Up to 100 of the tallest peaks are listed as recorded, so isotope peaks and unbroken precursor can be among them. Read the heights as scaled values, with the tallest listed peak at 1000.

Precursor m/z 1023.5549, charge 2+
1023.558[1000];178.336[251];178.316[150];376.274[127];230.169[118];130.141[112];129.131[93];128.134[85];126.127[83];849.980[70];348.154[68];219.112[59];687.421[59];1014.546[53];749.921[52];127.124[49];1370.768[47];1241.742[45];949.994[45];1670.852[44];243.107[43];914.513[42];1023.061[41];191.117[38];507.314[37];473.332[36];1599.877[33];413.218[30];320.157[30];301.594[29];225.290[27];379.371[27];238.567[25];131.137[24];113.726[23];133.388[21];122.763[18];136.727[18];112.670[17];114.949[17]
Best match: FAEVTQEVEVARPVDK(tmt) (0.99)
PTMs: a TMT 6/10/11-plex tag on K16
Elemental formula: C88[13C]4H149N22[15N]O29
Mass error: -2.1 ppm
Bond coverage: 8 of 15
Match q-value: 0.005
Identified fragments: 376.274 [y1]; 687.421 [y4]; 1241.742 [y9]; 1370.768 [y10]; 749.921 [y11^2]; 1599.877 [y12]; 849.980 [y13^2]; 219.112 [b2]; 348.154 [b3]; 191.117 [a2]; 320.157 [a3]; 1014.546 [prec-18^2]; 1023.558 [prec^2]; 230.169 [whole tag]; 126.127 [reporter ion]; 127.124 [reporter ion]; 128.134 [reporter ion]; 129.131 [reporter ion]; 130.141 [reporter ion]; 131.137 [reporter ion]

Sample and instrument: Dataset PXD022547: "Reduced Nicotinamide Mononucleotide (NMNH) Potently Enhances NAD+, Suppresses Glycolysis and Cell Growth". The analysed material came from Homo sapiens. Recorded for this sample: material: cultured cells. Proteolytic enzyme: trypsin. Fragmentation by HCD; spectra measured on Orbitrap Fusion Lumos.